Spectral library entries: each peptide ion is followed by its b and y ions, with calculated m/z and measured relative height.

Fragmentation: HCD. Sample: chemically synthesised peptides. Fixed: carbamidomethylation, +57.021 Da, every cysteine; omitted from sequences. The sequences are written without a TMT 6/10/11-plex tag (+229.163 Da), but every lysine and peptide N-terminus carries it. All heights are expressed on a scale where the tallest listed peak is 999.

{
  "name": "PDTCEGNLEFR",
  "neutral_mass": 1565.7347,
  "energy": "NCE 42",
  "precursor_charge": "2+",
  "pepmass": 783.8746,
  "ms2": [[175.119, 679, "y1"], [322.187, 999, "y2"], [442.250, 719, "b2"], [451.230, 80, "y3"], [543.298, 200, "b3"], [564.314, 70, "y4"], [678.357, 30, "y5"], [703.328, 200, "b4"], [735.378, 340, "y6"], [832.371, 140, "b5"], [864.421, 80, "y7"], [889.392, 210, "b6"], [1003.435, 390, "b7"], [1024.452, 60, "y8"], [1116.519, 60, "b8"], [1125.499, 310, "y9"], [1240.526, 50, "y10"], [1245.562, 50, "b9"]]
}

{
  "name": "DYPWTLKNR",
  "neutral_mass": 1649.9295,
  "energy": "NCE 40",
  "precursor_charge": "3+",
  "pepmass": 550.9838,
  "ms2": [[175.119, 453, "y1"], [289.162, 53, "y2"], [323.714, 27, "y3++"], [345.197, 759, "b1"], [380.256, 53, "y4++"], [430.779, 67, "y5++"], [508.260, 999, "b2"], [523.819, 53, "y6++"], [572.345, 400, "y7++"], [605.313, 120, "b3"], [646.420, 67, "y3"], [653.877, 426, "y8++"], [681.895, 80, "b7++"], [738.916, 133, "b8++"], [759.504, 80, "y4"], [791.393, 146, "b4"], [860.552, 120, "y5"], [892.440, 107, "b5"], [1005.524, 53, "b6"], [1046.631, 107, "y6"], [1143.684, 146, "y7"]]
}

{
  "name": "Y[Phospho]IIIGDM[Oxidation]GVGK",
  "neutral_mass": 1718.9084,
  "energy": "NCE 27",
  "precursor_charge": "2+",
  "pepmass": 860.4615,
  "ms2": [[376.276, 70, "y1"], [433.297, 240, "y2"], [473.200, 140, "b1"], [532.366, 30, "y3"], [586.284, 190, "b2"], [589.387, 80, "y4"], [699.368, 260, "b3"], [736.422, 320, "y5"], [812.452, 420, "b4"], [851.449, 999, "y6"], [869.474, 60, "b5"], [908.471, 360, "y7"], [984.500, 370, "b6"], [1021.555, 150, "y8"], [1131.536, 30, "b7"], [1134.639, 80, "y9"], [1188.557, 20, "b8"], [1247.723, 40, "y10"], [1287.626, 100, "b9"], [1344.647, 50, "b10"]]
}

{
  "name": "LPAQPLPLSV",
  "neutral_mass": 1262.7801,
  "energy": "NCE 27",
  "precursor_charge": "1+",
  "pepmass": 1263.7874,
  "ms2": [[343.254, 260, "b1"], [415.255, 180, "y4"], [440.307, 20, "b2"], [511.344, 110, "b3"], [625.392, 310, "y6"], [639.403, 959, "b4"], [736.456, 80, "b5"], [753.451, 50, "y7"], [849.540, 999, "b6"], [921.540, 679, "y9"], [946.592, 20, "b7"], [1059.676, 160, "b8"], [1146.708, 130, "b9"]]
}

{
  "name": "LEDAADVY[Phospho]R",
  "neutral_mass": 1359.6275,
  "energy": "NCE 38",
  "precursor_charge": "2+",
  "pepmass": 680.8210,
  "ms2": [[175.119, 629, "y1"], [343.254, 320, "b1"], [418.149, 110, "y2"], [472.297, 240, "b2"], [517.217, 999, "y3"], [587.324, 789, "b3"], [632.244, 70, "y4"], [658.361, 280, "b4"], [703.281, 90, "y5"], [729.398, 170, "b5"], [774.318, 599, "y6"], [844.425, 959, "b6"], [889.345, 130, "y7"], [943.493, 170, "b7"], [1018.388, 90, "y8"]]
}

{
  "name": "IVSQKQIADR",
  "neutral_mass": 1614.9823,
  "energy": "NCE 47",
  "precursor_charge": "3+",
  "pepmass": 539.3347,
  "ms2": [[175.119, 999, "y1"], [290.146, 50, "y2"], [343.254, 380, "b1"], [361.183, 90, "y3"], [442.323, 210, "b2"], [474.267, 60, "y4"], [480.295, 10, "y6++"], [507.839, 210, "b5++"], [529.355, 90, "b3"], [571.869, 140, "b6++"], [587.841, 40, "y8++"], [602.326, 50, "y5"], [628.411, 20, "b7++"], [637.375, 60, "y9++"], [657.413, 70, "b4"], [721.443, 40, "b9++"], [1174.674, 20, "y8"]]
}

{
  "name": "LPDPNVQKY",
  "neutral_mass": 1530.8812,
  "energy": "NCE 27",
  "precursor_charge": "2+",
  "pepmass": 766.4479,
  "ms2": [[343.254, 549, "b1"], [489.285, 60, "y6++"], [539.339, 50, "y2"], [555.334, 729, "b3"], [595.324, 120, "y8++"], [667.398, 90, "y3"], [675.911, 100, "b8++"], [865.498, 30, "b6"], [880.509, 20, "y5"], [977.562, 999, "y6"], [993.557, 20, "b7"], [1092.589, 30, "y7"], [1189.641, 779, "y8"]]
}

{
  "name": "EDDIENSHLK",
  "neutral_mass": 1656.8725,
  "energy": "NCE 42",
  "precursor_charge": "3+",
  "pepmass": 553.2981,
  "ms2": [[313.713, 200, "y3++"], [357.229, 50, "y4++"], [359.213, 70, "b1"], [376.276, 819, "y1"], [414.250, 10, "y5++"], [474.240, 180, "b2"], [478.772, 20, "y6++"], [489.360, 879, "y2"], [589.267, 999, "b3"], [626.419, 150, "y3"], [641.809, 10, "b9++"], [702.351, 260, "b4"], [713.451, 70, "y4"], [827.494, 30, "y5"], [831.393, 290, "b5"], [945.436, 120, "b6"], [956.536, 20, "y6"], [1032.468, 70, "b7"]]
}

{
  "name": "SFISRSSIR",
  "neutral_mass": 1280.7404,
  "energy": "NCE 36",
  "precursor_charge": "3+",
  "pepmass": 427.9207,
  "ms2": [[175.119, 769, "y1"], [288.203, 70, "y2"], [309.688, 30, "y5++"], [317.202, 330, "b1"], [353.204, 40, "y6++"], [375.235, 120, "y3"], [409.746, 40, "y7++"], [410.748, 120, "b5++"], [454.264, 60, "b6++"], [462.267, 490, "y4"], [464.271, 999, "b2"], [483.280, 120, "y8++"], [497.780, 360, "b7++"], [554.322, 200, "b8++"], [577.355, 330, "b3"], [664.387, 90, "b4"], [818.484, 20, "y7"], [994.552, 20, "b7"]]
}

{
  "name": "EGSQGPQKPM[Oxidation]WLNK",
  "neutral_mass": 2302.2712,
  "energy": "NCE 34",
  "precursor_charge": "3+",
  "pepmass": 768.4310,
  "ms2": [[359.213, 187, "b1"], [376.276, 187, "y1"], [490.319, 250, "y2"], [503.266, 62, "b3"], [517.289, 62, "y6++"], [603.403, 187, "y3"], [631.325, 187, "b4"], [635.861, 999, "b8++"], [688.346, 187, "b5"], [757.906, 62, "b10++"], [789.482, 125, "y4"], [913.458, 62, "b7"], [1033.570, 187, "y6"]]
}